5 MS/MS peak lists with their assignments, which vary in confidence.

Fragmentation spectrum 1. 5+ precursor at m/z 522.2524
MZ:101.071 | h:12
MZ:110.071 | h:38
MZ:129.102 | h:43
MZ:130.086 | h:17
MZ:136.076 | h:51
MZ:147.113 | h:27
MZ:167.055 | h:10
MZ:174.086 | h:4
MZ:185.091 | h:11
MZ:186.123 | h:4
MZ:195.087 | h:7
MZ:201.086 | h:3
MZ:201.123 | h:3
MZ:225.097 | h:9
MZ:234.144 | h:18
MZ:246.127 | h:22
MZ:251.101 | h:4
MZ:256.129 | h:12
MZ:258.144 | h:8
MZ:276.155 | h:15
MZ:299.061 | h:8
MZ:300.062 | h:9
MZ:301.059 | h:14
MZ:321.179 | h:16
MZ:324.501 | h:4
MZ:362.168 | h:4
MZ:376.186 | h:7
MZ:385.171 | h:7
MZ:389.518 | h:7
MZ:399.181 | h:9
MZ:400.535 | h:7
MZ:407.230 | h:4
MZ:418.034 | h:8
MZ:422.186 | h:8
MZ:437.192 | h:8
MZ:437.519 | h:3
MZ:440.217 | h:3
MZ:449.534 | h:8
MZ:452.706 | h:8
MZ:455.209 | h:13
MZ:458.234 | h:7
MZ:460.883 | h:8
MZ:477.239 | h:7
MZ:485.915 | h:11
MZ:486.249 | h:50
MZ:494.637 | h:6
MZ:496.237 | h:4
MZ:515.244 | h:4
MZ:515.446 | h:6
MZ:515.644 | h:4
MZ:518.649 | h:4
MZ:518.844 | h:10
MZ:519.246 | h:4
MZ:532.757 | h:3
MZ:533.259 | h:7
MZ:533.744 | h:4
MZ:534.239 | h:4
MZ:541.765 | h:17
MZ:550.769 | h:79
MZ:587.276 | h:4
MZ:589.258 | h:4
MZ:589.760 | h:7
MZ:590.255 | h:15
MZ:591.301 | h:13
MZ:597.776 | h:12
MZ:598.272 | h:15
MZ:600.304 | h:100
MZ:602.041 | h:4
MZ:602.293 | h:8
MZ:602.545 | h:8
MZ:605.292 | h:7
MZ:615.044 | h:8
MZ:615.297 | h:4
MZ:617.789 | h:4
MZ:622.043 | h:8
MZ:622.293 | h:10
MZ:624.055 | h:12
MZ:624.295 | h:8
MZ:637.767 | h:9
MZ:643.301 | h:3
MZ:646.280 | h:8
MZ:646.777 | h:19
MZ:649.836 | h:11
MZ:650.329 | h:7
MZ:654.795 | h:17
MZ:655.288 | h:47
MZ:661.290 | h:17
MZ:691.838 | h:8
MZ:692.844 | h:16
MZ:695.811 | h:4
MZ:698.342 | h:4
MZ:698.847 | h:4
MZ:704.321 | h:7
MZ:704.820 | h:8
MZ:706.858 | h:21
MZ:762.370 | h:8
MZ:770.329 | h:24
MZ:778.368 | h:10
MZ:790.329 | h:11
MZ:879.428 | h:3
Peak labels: 147.11: y1 +K, 234.14: y2 +S, 321.18: y3 +S, 458.23: y4 +H, 587.28: y5 +E, 486.25: y8++ +VRE, 324.50: y8+++, 550.77: y9++ +E, 600.30: y10++ +V, 400.54: y10+++, 649.84: y11++ +V, 706.86: y12++ +N, 452.71: b8++, 534.24: b9++ +Y, 598.27: b10++ +Q, 399.18: b10+++, 655.29: b11++ +N, 437.19: b11+++, 704.82: b12++ +V, 129.10: y1-H2O, 130.09: y1-NH3, 440.22: y4-H2O, 477.24: y8-H2O++, 541.77: y9-H2O++, 591.30: y10-H2O++, 698.34: y12-NH3++, 762.37: y13-NH3++, 589.26: b10-H2O++, 589.76: b10-NH3++, 646.28: b11-H2O++, 646.78: b11-NH3++, 695.81: b12-H2O++, 518.65: precursor-H2O^5, 518.84: precursor-NH3^5, 186.12: int KG, 195.09: int GH, 225.10: int SH, 101.07: immonium Q, 110.07: immonium H, 136.08: immonium Y, 698.85: y12-NH3++ 13C
Candidate: N[+0.9840]SHQNKGHYQNVVEVREEHSSK
P(correct): 50%
Not ruled out: NSHQN[+0.9840]KGHYQNVVEVREEHSSK 25%; NSHQ[+0.9840]NKGHYQNVVEVREEHSSK 20%; NSHQNKGHYQ[+0.9840]NVVEVREEHSSK 5%
Too few site-determining ions to place the modification firmly.

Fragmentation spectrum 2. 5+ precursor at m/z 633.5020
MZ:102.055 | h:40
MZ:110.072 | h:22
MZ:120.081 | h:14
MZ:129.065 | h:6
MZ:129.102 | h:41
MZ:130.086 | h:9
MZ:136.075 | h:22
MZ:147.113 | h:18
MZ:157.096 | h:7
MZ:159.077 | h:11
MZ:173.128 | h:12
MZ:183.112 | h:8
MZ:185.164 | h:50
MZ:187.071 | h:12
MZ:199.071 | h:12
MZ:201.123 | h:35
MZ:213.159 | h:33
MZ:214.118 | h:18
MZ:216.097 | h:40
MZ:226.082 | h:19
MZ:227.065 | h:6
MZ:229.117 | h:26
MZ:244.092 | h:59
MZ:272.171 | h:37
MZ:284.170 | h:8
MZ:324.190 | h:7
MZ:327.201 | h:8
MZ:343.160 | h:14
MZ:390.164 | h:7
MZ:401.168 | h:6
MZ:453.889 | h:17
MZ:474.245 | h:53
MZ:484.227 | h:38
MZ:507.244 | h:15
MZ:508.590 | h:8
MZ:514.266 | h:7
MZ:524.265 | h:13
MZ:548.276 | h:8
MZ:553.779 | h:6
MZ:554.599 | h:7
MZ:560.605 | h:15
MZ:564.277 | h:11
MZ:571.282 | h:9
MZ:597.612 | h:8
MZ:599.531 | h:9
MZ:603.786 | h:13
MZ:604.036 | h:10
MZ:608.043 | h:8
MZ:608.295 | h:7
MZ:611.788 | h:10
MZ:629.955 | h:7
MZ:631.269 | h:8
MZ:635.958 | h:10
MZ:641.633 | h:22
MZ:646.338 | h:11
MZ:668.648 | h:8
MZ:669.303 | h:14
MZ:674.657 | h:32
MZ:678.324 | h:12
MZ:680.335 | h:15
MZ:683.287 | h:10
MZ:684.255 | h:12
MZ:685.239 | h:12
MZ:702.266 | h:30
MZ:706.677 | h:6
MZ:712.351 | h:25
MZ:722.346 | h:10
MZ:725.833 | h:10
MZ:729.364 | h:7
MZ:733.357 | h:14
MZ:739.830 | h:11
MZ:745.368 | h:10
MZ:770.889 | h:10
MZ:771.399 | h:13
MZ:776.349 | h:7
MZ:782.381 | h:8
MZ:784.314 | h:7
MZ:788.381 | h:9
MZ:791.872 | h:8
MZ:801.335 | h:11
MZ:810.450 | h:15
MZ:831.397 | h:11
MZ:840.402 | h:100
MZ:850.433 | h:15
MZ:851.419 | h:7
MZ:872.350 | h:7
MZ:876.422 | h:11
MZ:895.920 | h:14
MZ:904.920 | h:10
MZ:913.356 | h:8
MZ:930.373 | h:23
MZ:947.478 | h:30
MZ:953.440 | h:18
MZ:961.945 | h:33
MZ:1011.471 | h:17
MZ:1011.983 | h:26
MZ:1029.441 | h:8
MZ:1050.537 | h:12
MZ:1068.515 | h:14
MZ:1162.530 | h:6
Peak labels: 147.11: y1 +K, 284.17: y2 +H, 548.28: y4 +YT, 733.36: y6 +GQ, 524.27: y9++ +GEK, 1162.53: y10 +D, 791.87: y13++ +YEK, 840.40: y14++ +P, 560.61: y14+++, 904.92: y15++ +E, 961.95: y16++ +N, 641.63: y16+++, 1011.47: y17++ +V, 674.66: y17+++, 712.35: y18+++ +L, 745.37: y19+++ +V, 788.38: y20+++ +E, 244.09: b2 +NE, 702.27: b8, 801.34: b9 +V, 930.37: b10 +E, 1029.44: b11 +V, 129.10: y1-H2O, 130.09: y1-NH3, 831.40: y14-H2O++, 895.92: y15-H2O++, 953.44: y16-NH3++, 226.08: b2-H2O, 227.07: b2-NH3, 684.26: b8-H2O, 685.24: b8-NH3, 784.31: b9-NH3, 913.36: b10-NH3, 216.10: a2, 157.10: int GV, 159.08: int TG, 185.16: int VL-CO, 187.07: int GE, 201.12: int VE-CO, 213.16: int VL, 214.12: int VN, 229.12: int VE, 327.20: int LVN, 343.16: int VNE, 390.16: int EPY, 102.06: immonium E, 110.07: immonium H, 136.08: immonium Y
Candidate: NETGGGEGVEVLVNEPYEKDGEKGQYTHK
P(correct): 99%
Mods: none
Mass error: -0.2 ppm
Bond coverage: 16 of 28

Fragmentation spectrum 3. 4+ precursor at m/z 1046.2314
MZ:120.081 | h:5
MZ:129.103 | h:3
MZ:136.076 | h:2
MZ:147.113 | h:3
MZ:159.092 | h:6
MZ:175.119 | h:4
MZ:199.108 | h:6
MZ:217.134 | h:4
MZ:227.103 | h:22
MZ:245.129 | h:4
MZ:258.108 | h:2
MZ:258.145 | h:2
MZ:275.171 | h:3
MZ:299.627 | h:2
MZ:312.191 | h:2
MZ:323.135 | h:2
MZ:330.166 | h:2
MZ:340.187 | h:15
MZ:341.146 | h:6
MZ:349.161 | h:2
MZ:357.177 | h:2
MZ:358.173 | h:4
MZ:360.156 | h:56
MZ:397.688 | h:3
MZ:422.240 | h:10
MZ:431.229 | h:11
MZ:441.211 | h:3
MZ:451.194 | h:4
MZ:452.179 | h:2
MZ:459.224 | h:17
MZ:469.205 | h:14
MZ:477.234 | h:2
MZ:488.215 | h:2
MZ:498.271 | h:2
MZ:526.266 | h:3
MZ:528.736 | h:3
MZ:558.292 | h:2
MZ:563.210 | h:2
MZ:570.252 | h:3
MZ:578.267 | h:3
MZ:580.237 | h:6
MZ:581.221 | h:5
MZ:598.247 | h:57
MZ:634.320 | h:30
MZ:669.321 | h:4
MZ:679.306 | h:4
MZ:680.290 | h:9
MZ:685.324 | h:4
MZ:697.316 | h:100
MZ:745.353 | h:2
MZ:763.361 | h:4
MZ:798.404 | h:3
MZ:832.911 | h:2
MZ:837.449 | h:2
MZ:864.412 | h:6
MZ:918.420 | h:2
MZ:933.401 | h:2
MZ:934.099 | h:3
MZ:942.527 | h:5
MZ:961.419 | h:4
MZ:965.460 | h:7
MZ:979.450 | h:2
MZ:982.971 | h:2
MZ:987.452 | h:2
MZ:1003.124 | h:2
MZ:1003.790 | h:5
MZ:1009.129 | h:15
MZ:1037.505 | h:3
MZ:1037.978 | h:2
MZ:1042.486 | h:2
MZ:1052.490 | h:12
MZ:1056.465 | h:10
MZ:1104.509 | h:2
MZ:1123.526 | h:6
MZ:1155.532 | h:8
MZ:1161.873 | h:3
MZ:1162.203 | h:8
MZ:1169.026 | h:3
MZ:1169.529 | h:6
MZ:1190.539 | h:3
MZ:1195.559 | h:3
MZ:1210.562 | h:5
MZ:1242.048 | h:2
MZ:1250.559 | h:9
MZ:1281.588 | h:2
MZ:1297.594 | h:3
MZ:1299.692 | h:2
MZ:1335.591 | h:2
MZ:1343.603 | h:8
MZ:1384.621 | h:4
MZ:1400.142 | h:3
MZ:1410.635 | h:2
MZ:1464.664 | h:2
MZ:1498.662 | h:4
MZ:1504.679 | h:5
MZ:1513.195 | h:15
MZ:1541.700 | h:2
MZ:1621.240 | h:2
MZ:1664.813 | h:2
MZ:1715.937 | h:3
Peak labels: 147.11: y1 +K, 275.17: y2 +Q, 422.24: y3 +F, 634.32: y5 +PD, 763.36: y6 +E, 864.41: y7 +T, 965.46: y8 +T, 1052.49: y9 +S, 1123.53: y10 +A, 1210.56: y11 +S, 1297.59: y12 +S, 1384.62: y13 +S, 1498.66: y14 +N, 918.42: y17++ +HSL, 1104.51: y20++ +DEK, 1169.03: y21++ +E, 1250.56: y22++ +Y, 1343.60: y23++ +W, 1400.14: y24++ +L, 1464.66: y25++ +E, 1513.20: y26++ +P, 1009.13: y26+++, 1161.87: y30+++, 129.10: y1-H2O, 258.15: y2-NH3, 745.35: y6-H2O, 1037.98: y19-H2O++, 1242.05: y22-NH3++, 1504.68: y26-NH3++, 340.19: int PEL, 357.18: int QEV, 360.16: int PFD, 459.22: int VPFD, 488.22: int PDFQ, 526.27: int PELW, 685.32: int PFDVPE, 120.08: immonium F, 136.08: immonium Y, 159.09: immonium W, 1162.20: y30+++ 13C, 1169.53: y21++ 13C
Candidate: [+42.0106]-EGNQEVPFDVPELWYEDEKHSLNSSSASTTEPDFQK
P(correct): 90%
Mods: acetylation on the N-terminus
Mass error: +7.2 ppm
Bond coverage: 22 of 35

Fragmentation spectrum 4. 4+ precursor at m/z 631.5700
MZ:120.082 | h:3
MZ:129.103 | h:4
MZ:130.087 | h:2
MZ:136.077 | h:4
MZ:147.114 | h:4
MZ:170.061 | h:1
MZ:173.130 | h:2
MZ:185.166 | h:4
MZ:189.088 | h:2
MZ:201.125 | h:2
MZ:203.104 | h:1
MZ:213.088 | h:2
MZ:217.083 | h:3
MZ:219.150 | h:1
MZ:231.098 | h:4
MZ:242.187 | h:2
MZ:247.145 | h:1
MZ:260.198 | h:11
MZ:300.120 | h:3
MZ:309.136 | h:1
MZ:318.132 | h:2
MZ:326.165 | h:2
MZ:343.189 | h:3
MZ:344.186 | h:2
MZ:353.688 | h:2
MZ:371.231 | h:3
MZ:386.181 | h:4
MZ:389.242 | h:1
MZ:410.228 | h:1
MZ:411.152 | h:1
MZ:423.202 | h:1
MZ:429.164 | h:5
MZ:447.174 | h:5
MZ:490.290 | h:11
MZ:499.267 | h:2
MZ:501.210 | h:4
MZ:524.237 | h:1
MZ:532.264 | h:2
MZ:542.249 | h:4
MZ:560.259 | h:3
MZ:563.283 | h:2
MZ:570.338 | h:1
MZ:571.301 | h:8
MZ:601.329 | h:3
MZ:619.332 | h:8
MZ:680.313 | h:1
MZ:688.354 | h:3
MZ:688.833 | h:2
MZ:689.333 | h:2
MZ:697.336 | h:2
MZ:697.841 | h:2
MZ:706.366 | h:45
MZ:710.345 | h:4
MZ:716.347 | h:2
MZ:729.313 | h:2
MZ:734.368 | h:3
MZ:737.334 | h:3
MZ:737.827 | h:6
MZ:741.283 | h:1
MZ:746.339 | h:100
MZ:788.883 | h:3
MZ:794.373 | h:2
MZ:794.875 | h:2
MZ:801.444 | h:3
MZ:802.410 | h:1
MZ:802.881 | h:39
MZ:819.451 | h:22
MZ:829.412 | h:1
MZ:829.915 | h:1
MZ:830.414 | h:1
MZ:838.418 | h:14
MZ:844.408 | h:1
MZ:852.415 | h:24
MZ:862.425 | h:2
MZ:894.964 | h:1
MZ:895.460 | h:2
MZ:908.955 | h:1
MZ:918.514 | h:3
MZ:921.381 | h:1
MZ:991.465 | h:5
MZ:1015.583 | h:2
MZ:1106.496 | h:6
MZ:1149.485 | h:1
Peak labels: 147.11: y1 +K, 260.20: y2 +L, 389.24: y3 +E, 490.29: y4 +T, 619.33: y5 +E, 706.37: y6 +S, 353.69: y6++, 819.45: y7 +I, 410.23: y7++, 918.51: y8 +V, 894.96: y15++, 343.19: b2 +WR, 571.30: b4 +VE, 734.37: b5 +Y, 862.43: b6 +Q, 991.47: b7 +E, 1106.50: b8 +D, 746.34: b11++ +RND, 802.88: b12++ +L, 852.42: b13++ +V, 908.96: b14++ +I, 129.10: y1-H2O, 130.09: y1-NH3, 242.19: y2-H2O, 371.23: y3-H2O, 601.33: y5-H2O, 688.35: y6-H2O, 689.33: y6-NH3, 801.44: y7-H2O, 326.17: b2-NH3, 844.41: b6-H2O, 423.20: b6-NH3++, 680.31: b10-NH3++, 737.33: b11-H2O++, 737.83: b11-NH3++, 794.37: b12-NH3++, 173.13: int IS-CO, 189.09: int SE-CO, 201.13: int IS, 203.10: int ET-CO, 213.09: int ET-H2O, 217.08: int SE, 231.10: int ET, 300.12: int SET-H2O, 318.13: int SET, 344.19: int TEL, 386.18: int DRN, 447.17: int SETE, 499.27: int RNDL, 501.21: int DRND, 136.08: immonium Y, 794.88: b12-NH3++ 13C, 895.46: y15++ 13C
Candidate: WRVEYQEDRNDLVISETELK with an M+1 precursor
P(correct): 90%
Mods: none
Bond coverage: 15 of 19

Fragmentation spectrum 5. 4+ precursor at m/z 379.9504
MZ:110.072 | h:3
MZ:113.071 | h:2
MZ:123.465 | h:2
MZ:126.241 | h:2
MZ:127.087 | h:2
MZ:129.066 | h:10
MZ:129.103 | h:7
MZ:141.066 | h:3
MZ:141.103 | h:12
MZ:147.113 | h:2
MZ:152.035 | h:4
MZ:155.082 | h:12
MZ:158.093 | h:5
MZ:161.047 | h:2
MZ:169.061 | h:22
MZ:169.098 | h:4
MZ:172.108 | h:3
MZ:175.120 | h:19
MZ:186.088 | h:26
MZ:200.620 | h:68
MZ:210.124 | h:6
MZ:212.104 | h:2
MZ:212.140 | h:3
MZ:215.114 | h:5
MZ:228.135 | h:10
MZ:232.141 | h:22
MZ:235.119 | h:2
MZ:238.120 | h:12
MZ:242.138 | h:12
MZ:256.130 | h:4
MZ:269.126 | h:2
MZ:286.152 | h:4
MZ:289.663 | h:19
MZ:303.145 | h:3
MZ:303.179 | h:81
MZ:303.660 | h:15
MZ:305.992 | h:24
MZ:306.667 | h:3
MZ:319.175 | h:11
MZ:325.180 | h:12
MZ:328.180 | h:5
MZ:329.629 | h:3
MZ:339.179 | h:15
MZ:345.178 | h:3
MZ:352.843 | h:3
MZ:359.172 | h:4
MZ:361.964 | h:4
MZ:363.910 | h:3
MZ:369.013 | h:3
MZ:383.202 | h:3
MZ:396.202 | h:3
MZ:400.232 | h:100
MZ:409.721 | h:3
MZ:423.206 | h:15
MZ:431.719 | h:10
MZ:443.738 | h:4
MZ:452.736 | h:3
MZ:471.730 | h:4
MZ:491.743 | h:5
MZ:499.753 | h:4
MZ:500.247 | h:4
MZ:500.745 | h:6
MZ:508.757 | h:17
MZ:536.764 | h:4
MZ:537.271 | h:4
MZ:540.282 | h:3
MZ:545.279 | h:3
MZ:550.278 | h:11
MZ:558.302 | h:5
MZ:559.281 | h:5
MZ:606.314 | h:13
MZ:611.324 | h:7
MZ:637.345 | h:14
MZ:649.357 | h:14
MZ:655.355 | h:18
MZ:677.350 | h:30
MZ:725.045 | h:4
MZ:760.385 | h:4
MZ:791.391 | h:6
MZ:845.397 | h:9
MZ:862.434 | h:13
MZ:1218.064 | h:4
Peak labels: 175.12: y1 +R, 232.14: y2 +G, 303.18: y3 +A, 400.23: y4 +P, 200.62: y4++, 558.30: y6 +GT, 655.36: y7 +P, 328.18: y7++, 186.09: b2 +GQ, 791.39: b8, 396.20: b8++, 862.43: b9 +A, 431.72: b9++, 508.76: b11++ +PG, 559.28: b12++ +T, 286.15: y3-NH3, 383.20: y4-NH3, 242.14: y5-H2O++, 637.35: y7-H2O, 319.18: y7-H2O++, 169.06: b2-NH3, 845.40: b9-NH3, 423.21: b9-NH3++, 471.73: b10-NH3++, 499.75: b11-H2O++, 500.25: b11-NH3++, 550.28: b12-H2O++, 158.09: a2, 215.11: a3, 127.09: int PG-CO, 129.07: int GA, 141.10: int AP-CO, 155.08: int PG, 169.10: int AP, 235.12: int PH, 238.12: int PGT-H2O, 256.13: int PGT, 110.07: immonium H
Candidate: GQGASRPHAPGTPAGR
P(correct): 99%
Mods: none
Mass error: +4.6 ppm
Bond coverage: 9 of 15

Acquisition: Source organism: Homo sapiens. The protein sample was treated with trypsin for digestion. Fragmentation was done with HCD.